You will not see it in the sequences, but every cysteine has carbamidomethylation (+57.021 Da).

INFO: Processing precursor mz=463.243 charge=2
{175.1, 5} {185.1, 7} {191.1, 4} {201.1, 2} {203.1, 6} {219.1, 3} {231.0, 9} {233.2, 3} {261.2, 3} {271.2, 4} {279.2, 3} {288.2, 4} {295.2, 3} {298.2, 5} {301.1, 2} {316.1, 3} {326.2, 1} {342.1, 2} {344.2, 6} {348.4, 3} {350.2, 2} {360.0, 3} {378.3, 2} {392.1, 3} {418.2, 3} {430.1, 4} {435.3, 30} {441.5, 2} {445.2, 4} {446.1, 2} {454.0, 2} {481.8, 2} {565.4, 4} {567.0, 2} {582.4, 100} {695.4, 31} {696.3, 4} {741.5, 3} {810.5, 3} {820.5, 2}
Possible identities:
* DDIFFLR: high
Mods: none; Elemental formula: C44H64N10O12; Theoretical neutral mass: 924.4705 Da; Matched intensity: 75%; Cleavages seen: 6 of 6; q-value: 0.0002; Observed mass: 924.471 Da; Stretches of unproven order: none
Fragment ions:
{175.1, 5} [y1] {185.1, 7} [unassigned] {191.1, 4} [unassigned] {201.1, 2} [unassigned] {203.1, 6} [a2] {219.1, 3} [unassigned] {231.0, 9} [b2] {233.2, 3} [unassigned] {261.2, 3} [unassigned] {271.2, 4} [y2-NH3] {279.2, 3} [unassigned] {288.2, 4} [y2] {295.2, 3} [unassigned] {298.2, 5} [unassigned] {301.1, 2} [unassigned] {316.1, 3} [a3] {326.2, 1} [b3-H2O] {342.1, 2} [unassigned] {344.2, 6} [b3] {348.4, 3} [unassigned] {350.2, 2} [unassigned] {360.0, 3} [unassigned] {378.3, 2} [unassigned] {392.1, 3} [unassigned] {418.2, 3} [y3-NH3] {430.1, 4} [unassigned] {435.3, 30} [y3] {441.5, 2} [unassigned] {445.2, 4} [unassigned] {446.1, 2} [unassigned] {454.0, 2} [unassigned] {481.8, 2} [unassigned] {565.4, 4} [y4-NH3] {567.0, 2} [unassigned] {582.4, 100} [y4] {695.4, 31} [y5] {696.3, 4} [y5 13C] {741.5, 3} [unassigned] {810.5, 3} [y6] {820.5, 2} [unassigned]

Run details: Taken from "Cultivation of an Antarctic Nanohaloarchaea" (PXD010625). Sample conditions: run type: fraction series; organism: Candidatus Nanohaloarchaeum antarcticus with Halorubrum lacusprofundi (enrichment co-culture); material: cells (whole cell protein extract); extract: SDS-PAGE gel slice, in-gel trypsin digest; fraction: gel slice 52-95 kDa. Enzymatic digestion was performed using trypsin. The instrument was Orbitrap Fusion Lumos. The fragment scans are low resolution (about ±0.5 m/z).